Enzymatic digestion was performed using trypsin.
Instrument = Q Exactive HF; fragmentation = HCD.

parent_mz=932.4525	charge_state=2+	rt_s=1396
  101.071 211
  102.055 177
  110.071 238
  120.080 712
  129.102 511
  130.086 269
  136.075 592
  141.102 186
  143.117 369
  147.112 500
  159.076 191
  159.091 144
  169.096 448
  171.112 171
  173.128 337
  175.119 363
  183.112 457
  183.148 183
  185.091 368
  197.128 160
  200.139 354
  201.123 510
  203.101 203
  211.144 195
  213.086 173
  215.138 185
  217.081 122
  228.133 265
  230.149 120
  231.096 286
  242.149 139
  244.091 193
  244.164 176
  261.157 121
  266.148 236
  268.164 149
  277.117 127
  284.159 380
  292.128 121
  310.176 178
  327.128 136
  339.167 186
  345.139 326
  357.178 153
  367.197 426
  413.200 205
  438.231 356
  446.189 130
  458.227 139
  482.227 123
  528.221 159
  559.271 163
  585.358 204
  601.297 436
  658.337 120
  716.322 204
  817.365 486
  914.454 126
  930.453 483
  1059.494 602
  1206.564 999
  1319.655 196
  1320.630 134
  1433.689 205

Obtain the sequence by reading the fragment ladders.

A precursor at m/z 932.4525 with charge 2+ means a neutral mass of 1862.890 Da.

y ions: C-terminus first, starting mass water plus a proton (19.018):
y1 147.112: +128.094 = K
y2 310.176: +163.064 = Y
y3 367.197: +57.021 = G
y4 438.231: +71.034 = A
y5 601.297: +163.066 = Y
y6 716.322: +115.025 = D
y7 817.365: +101.043 = T
y8 930.453: +113.088 = L/I
y9 1059.494: +129.041 = E
y10 1206.564: +147.070 = F
y11 1319.655: +113.091 = L/I
y12 1433.689: +114.034 = N
Final y -> MH+: 430.21 = a gap (residues unknown)

The b-ion series, read from the N-terminus, with a start of 1.007 (one proton):
b2 201.123: +200.116 = tentatively L/I + S, or T + V, order unknown
b? 658.337: +457.214 = a gap (residues unknown)

Given the precursor mass, the b ion at 201.123 and the y ion at 1433.689 break bonds that are 230.09 apart: tentatively E + T, or M + V, order unknown

Reading, N- to C-terminus: <gap 200.116><gap 230.09>NLFELTDYAGYK (unresolved stretches are given as masses). Mass does not tell L from I, so L stands for either.

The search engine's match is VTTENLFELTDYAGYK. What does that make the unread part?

VT weighs 200.116, for the gap of 200.116.
TE weighs 230.090, for the gap of 230.09.
Peptide mass: 1862.894 Da (calculated).

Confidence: high, 99%
Annotation: imm(E) (102.055), imm(F) (120.080), y1-H2O (129.102), y1-NH3 (130.086), imm(Y) (136.075), y1 (147.112), a2 (173.128), b2-H2O (183.112), int(TT-H2O) (185.091), int(LT-H2O) (197.128), int(NL-CO) (200.139), b2 (201.123), int(TT) (203.101), int(TE-H2O) (213.086), int(LT) (215.138), int(TD) (217.081), int(NL) (228.133), int(TE) (231.096), int(EN) (244.091), int(LF) (261.157), int(FE) (277.117), b3-H2O (284.159), int(YAG) (292.128), y2 (310.176), int(TEN-H2O) (327.128), int(ENL-H2O) (339.167), int(TEN) (345.139), int(ENL) (357.178), y3 (367.197), b4-H2O (413.200), y4 (438.231), int(TTEN) (446.189), y5 (601.297), b6 (658.337), y6 (716.322), y7 (817.365), y8 (930.453), y9 (1059.494), y10 (1206.564), y11 (1319.655), y12 (1433.689)